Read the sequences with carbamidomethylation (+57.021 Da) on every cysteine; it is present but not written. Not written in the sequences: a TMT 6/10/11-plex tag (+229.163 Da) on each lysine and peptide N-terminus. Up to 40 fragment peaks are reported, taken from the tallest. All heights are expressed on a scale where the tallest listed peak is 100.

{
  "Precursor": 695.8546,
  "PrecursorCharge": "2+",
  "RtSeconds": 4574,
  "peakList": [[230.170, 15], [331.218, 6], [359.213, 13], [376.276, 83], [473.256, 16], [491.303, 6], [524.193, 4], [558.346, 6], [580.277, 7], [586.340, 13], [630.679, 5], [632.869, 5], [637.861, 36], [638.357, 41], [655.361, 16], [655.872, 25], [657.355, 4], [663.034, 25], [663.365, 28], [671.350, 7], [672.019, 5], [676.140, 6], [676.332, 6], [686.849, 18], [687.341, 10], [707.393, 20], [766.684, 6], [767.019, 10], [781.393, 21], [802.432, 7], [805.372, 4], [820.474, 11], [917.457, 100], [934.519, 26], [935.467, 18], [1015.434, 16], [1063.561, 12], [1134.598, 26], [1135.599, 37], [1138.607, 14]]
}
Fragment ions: 230.170 = cleaved tag, 331.218 = a1, 359.213 = b1, 376.276 = y1, 473.256 = b2, 491.303 = y2, 558.346 = a3, 586.340 = b3, 655.361 = b4-H3PO4, 686.849 = p-H2O^2, 687.341 = p-NH3^2, 707.393 = y4-H3PO4, 802.432 = b5-H3PO4, 805.372 = y4, 820.474 = y5-H3PO4, 917.457 = b6-H3PO4, 934.519 = y6-H3PO4, 1015.434 = b6
Interpretation: ENIS(ph)FDK [99%]
PTMs: phosphorylation on S4
Chemical formula: C53[13C]8H98N11[15N]2O21P
Precursor error: -0.0 ppm
Explained intensity: 53%
Cleavages seen: 5 of 6
From protein: Uncharacterized protein (PF3D7_1462400, Q8IKL0)
Organism: Plasmodium falciparum
Measured neutral mass: 1389.695 Da

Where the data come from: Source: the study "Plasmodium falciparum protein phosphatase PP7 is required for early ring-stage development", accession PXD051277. This one is from Plasmodium falciparum 3D7. The sample: strain: 3D7 DiCre PP7-HA:loxP; material: schizonts (saponin-lysed parasite pellet); medium: RPMI 1640 with Albumax II in human erythrocytes; extract: SMOAC phosphopeptide enrichment, basic reversed-phase fractionation; tmt channels: vehicle (DMSO) vs rapamycin-induced PP7 disruption, 5 each; fraction: fraction 4. The digestion used trypsin. Run on Orbitrap Eclipse, fragmented with CID.